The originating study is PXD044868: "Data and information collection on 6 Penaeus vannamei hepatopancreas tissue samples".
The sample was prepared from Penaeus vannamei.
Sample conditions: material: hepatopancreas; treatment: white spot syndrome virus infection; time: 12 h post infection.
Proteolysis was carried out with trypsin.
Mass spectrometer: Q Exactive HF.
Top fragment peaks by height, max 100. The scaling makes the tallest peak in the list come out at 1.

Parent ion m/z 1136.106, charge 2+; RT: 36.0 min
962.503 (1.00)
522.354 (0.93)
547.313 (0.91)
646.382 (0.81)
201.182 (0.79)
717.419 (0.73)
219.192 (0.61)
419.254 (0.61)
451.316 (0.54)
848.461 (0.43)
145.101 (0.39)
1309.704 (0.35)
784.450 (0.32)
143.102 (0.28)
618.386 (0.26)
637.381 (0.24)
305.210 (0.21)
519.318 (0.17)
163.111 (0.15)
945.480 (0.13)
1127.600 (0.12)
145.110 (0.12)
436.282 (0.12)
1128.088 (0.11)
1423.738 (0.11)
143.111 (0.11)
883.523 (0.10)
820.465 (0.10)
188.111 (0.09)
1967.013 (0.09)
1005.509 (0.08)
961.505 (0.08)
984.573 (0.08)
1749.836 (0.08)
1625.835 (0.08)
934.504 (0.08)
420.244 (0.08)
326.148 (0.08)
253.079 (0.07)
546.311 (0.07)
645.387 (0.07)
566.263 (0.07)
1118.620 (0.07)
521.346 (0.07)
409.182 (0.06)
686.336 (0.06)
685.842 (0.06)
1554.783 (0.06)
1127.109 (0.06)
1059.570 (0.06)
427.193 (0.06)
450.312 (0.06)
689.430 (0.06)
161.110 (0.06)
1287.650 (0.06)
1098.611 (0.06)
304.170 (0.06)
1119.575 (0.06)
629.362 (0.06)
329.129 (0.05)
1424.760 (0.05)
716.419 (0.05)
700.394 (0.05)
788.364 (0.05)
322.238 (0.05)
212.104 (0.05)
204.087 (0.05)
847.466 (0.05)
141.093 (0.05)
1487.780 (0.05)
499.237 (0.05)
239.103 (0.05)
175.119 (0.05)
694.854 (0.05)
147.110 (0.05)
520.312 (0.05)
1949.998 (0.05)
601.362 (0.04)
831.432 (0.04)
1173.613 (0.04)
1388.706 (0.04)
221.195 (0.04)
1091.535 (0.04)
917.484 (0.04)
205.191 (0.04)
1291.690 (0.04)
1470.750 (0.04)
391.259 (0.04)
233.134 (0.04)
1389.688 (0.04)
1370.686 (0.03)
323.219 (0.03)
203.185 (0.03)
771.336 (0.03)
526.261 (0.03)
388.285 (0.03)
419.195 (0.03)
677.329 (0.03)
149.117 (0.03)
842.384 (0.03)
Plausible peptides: {"[iTRAQ8plex]-NQVAMNPNNTVFDAK[iTRAQ8plex]": "99%"}
Modifications: an iTRAQ 8-plex tag on the N-terminus and an iTRAQ 8-plex tag on K15
Monoisotopic mass: 2270.1939 Da
Cleavages seen: 14 of 14
Neutral mass: 2270.197 Da
Stretches of unproven order: none
Peak identities:
NP internal	212.104
cleaved tag	305.210
NPN internal	326.148
a1	391.259
b1	419.254
PNNT internal	427.193
y1	451.316
a2	519.318
y2	522.354
PNNTV internal	526.261
b2	547.313
a3	618.386
b3-NH3	629.362
y3	637.381
b3	646.382
b4-NH3	700.394
b4	717.419
y4	784.450
a5	820.465
b5-NH3	831.432
b5	848.461
y5	883.523
a6	934.504
b6-NH3	945.480
b6	962.503
y6	984.573
b7	1059.570
y7	1098.611
prec-H2O^2+	1127.109
prec-NH3^2+	1127.600
b8	1173.613
b9	1287.650
y9-H2O	1291.690
y9	1309.704
b10-H2O	1370.686
b10	1388.706
y10	1423.738
b11-NH3	1470.750
b11	1487.780
y11	1554.783
y12	1625.835
b13	1749.836